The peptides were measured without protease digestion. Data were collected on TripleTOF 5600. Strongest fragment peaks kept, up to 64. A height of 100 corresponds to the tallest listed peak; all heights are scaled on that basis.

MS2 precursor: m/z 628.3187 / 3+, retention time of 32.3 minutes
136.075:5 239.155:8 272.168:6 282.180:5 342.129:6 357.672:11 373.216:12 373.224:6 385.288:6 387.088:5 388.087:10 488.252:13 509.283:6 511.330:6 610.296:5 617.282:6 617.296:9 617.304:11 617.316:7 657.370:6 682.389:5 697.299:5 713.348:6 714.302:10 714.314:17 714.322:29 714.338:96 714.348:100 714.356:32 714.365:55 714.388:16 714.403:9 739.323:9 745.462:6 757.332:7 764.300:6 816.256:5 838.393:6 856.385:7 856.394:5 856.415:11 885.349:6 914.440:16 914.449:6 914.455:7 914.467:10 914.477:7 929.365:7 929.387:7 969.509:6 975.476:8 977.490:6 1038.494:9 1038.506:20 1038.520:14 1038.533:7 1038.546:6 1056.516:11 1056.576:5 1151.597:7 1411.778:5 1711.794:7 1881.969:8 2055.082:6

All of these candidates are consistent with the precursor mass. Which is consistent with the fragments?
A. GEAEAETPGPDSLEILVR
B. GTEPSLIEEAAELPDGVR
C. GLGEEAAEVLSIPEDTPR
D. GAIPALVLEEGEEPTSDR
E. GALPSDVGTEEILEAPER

Option C. The b and y ions that match come to 0 for A, 1 for B, 10 for C, 0 for D and 1 for E.

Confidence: 99%
Peak identities: y2 = 272.168, int PED = 342.129, y6(2+) = 357.672, y3 = 373.216, y4 = 488.252, y5 = 617.282, y6-17 = 697.299, y6 = 714.338, b8-18 = 739.323, b8 = 757.332, b9-18 = 838.393, b9 = 856.415, y8 = 914.455, b11-18 = 1038.506, b11 = 1056.516, b12-18 = 1151.597